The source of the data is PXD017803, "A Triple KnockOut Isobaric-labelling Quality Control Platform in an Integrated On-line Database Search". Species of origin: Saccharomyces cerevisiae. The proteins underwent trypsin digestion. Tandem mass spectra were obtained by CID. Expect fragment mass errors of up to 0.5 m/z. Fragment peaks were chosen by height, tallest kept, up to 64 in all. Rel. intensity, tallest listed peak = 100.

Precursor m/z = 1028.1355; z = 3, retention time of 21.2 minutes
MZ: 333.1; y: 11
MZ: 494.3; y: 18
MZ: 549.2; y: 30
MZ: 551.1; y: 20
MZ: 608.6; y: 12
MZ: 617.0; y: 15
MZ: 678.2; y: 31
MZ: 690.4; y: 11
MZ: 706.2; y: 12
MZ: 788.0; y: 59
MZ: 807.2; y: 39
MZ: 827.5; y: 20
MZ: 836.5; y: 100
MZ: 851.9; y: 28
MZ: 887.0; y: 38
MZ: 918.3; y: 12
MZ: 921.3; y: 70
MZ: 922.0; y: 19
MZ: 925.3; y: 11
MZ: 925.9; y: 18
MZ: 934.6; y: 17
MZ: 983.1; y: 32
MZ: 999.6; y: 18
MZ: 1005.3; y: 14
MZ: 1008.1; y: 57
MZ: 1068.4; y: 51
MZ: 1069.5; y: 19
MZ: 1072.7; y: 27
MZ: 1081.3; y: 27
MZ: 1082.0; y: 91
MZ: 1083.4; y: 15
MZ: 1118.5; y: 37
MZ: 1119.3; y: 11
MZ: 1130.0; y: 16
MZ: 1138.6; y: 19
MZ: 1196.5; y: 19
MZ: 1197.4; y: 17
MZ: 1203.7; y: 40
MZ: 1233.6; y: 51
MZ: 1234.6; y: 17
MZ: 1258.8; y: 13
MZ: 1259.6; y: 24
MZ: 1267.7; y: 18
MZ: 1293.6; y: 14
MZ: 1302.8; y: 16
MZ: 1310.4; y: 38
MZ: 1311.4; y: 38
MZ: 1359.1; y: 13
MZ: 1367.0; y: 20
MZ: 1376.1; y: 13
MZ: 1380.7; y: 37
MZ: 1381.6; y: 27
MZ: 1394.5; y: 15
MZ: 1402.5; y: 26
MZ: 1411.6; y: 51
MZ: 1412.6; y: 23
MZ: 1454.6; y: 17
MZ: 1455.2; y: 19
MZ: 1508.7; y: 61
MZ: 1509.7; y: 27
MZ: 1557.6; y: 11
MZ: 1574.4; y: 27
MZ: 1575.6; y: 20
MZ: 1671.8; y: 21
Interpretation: (itraq8)-NVNDGNSLDFQYTNQFNEESEASR, 99%
Modifications: an iTRAQ 8-plex tag on the N-terminus | Molecular formula: C122[13C]7H192N37[15N]O50 | Explained intensity: 77% | Source protein: Uncharacterized protein YLR257W (YLR257W, Q06146) | Position in protein: 18-41 | Protein's organism: Saccharomyces cerevisiae | Order not shown by the fragments: N1-N6, A22-S23
Explained peaks:
MZ: 333.1; y: 11; ann: y3
MZ: 494.3; y: 18; ann: n/a
MZ: 549.2; y: 30; ann: y5
MZ: 551.1; y: 20; ann: n/a
MZ: 608.6; y: 12; ann: n/a
MZ: 617.0; y: 15; ann: n/a
MZ: 678.2; y: 31; ann: y6
MZ: 690.4; y: 11; ann: n/a
MZ: 706.2; y: 12; ann: y12^2+
MZ: 788.0; y: 59; ann: y13^2+
MZ: 807.2; y: 39; ann: y7
MZ: 827.5; y: 20; ann: b12-H2O^2+
MZ: 836.5; y: 100; ann: b12^2+
MZ: 851.9; y: 28; ann: y14^2+
MZ: 887.0; y: 38; ann: b13^2+
MZ: 918.3; y: 12; ann: b6
MZ: 921.3; y: 70; ann: y8
MZ: 922.0; y: 19; ann: n/a
MZ: 925.3; y: 11; ann: n/a
MZ: 925.9; y: 18; ann: y15^2+
MZ: 934.6; y: 17; ann: n/a
MZ: 983.1; y: 32; ann: y16^2+
MZ: 999.6; y: 18; ann: n/a
MZ: 1005.3; y: 14; ann: b7
MZ: 1008.1; y: 57; ann: b15^2+
MZ: 1068.4; y: 51; ann: y9
MZ: 1069.5; y: 19; ann: y9 isotope
MZ: 1072.7; y: 27; ann: n/a
MZ: 1081.3; y: 27; ann: n/a
MZ: 1082.0; y: 91; ann: b16^2+
MZ: 1083.4; y: 15; ann: y18^2+
MZ: 1118.5; y: 37; ann: b8
MZ: 1119.3; y: 11; ann: b8 isotope
MZ: 1130.0; y: 16; ann: n/a
MZ: 1138.6; y: 19; ann: b17^2+
MZ: 1196.5; y: 19; ann: y10
MZ: 1197.4; y: 17; ann: y10 isotope
MZ: 1203.7; y: 40; ann: n/a
MZ: 1233.6; y: 51; ann: b9
MZ: 1234.6; y: 17; ann: b9 isotope
MZ: 1258.8; y: 13; ann: n/a
MZ: 1259.6; y: 24; ann: n/a
MZ: 1267.7; y: 18; ann: b19^2+
MZ: 1293.6; y: 14; ann: n/a
MZ: 1302.8; y: 16; ann: n/a
MZ: 1310.4; y: 38; ann: y11
MZ: 1311.4; y: 38; ann: b20^2+
MZ: 1359.1; y: 13; ann: n/a
MZ: 1367.0; y: 20; ann: n/a
MZ: 1376.1; y: 13; ann: b21^2+
MZ: 1380.7; y: 37; ann: b10
MZ: 1381.6; y: 27; ann: b10 isotope
MZ: 1394.5; y: 15; ann: y12-NH3
MZ: 1402.5; y: 26; ann: n/a
MZ: 1411.6; y: 51; ann: y12
MZ: 1412.6; y: 23; ann: y12 isotope
MZ: 1454.6; y: 17; ann: b23^2+
MZ: 1455.2; y: 19; ann: n/a
MZ: 1508.7; y: 61; ann: b11
MZ: 1509.7; y: 27; ann: b11 isotope
MZ: 1557.6; y: 11; ann: y13-NH3
MZ: 1574.4; y: 27; ann: y13
MZ: 1575.6; y: 20; ann: y13 isotope
MZ: 1671.8; y: 21; ann: b12